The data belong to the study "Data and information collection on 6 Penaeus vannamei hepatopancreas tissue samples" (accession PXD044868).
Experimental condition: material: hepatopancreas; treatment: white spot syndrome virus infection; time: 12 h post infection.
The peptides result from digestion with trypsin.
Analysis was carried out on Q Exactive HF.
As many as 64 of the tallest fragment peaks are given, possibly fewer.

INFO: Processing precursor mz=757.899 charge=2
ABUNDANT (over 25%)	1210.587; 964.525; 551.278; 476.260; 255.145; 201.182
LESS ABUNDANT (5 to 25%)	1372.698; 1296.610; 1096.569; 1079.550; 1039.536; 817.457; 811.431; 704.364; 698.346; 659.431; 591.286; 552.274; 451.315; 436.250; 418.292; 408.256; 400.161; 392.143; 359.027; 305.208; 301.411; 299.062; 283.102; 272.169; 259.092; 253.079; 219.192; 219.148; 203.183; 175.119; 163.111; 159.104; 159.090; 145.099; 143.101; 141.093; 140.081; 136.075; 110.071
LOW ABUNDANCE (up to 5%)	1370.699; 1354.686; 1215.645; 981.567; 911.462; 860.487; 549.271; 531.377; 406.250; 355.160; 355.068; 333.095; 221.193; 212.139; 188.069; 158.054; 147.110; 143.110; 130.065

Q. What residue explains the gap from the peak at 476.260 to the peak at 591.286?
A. Measured gap 115.026 versus residue mass 115.027: a match to aspartate (D).

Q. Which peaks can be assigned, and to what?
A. {"y1 +R": 175.119, "y2 +P": 272.169, "y4 +GF": 476.260, "y5 +D": 591.286, "y6 +I": 704.364, "y7 +L": 817.457, "y8 +F": 964.525, "y9 +D": 1079.550, "b1 +[iTRAQ8plex]-M": 436.250, "b2 +D": 551.278, "b3 +F": 698.346, "b4 +L": 811.431, "b6 +ID": 1039.536, "b7 +G": 1096.569, "y2-17": 255.145, "a1": 408.256}

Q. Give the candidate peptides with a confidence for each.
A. [iTRAQ8plex]-MDFLIDGFPR
Estimated probability: 99%

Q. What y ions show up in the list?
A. y1, y2, y4, y5, y6, y7, y8 and y9.

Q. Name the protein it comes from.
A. UMP-CMP kinase (C7M84_001361, A0A423TU49), residues 143 to 152; it is shared, with other genes numbering 1.